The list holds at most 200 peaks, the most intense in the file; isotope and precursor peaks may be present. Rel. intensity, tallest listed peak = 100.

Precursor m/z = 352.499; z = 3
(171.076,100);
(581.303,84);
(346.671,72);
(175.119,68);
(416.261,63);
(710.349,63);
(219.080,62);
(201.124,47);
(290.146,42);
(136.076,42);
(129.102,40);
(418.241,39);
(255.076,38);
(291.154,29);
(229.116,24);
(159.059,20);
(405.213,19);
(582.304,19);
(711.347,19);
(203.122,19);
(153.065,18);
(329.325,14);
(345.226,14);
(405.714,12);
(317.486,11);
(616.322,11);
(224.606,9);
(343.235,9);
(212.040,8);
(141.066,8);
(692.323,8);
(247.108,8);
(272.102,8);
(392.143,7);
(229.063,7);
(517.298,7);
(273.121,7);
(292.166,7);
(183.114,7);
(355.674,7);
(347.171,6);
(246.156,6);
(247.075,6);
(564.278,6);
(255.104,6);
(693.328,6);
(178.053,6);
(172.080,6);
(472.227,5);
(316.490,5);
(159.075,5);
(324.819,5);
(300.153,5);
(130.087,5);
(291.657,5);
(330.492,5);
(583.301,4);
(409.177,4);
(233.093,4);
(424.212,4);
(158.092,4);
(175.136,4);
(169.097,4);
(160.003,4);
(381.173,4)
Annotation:
  175.12 y1
  290.15 y2
  418.24 y3
  581.30 y4
  291.15 y4²⁺
  710.35 y5
  355.67 y5²⁺
  405.21 y6²⁺
  247.08 b2
  158.09 y1-NH3
  273.12 y2-NH3
  564.28 y4-NH3
  346.67 y5-H2O²⁺
  229.06 b2-H2O
  219.08 a2
  201.12 int VE-CO
  229.12 int VE
  292.17 int YK
  136.08 imm. Y
  291.66 y4²⁺ 13C
  347.17 y5-H2O²⁺ 13C
  405.71 y6²⁺ 13C
  582.30 y4 13C
  711.35 y5 13C
Interpretation: DMVEYKDR
Confidence: 99%
Other contenders: none
PTMs: none; Elemental formula: C44H70N12O16S; Calculated monoisotopic mass: 1054.4753 Da; Explained intensity: 57%; Cleavages seen: 6 of 7; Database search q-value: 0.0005; Source protein: Afamin (AFM, P43652); Neutral mass: 1054.475 Da; Order taken from the database: D1-M2

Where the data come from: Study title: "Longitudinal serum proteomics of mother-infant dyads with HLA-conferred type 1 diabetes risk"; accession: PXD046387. The sample analysed here came from Homo sapiens. The protease here was trypsin. Mass spectrometer Q Exactive HF, fragmentation HCD.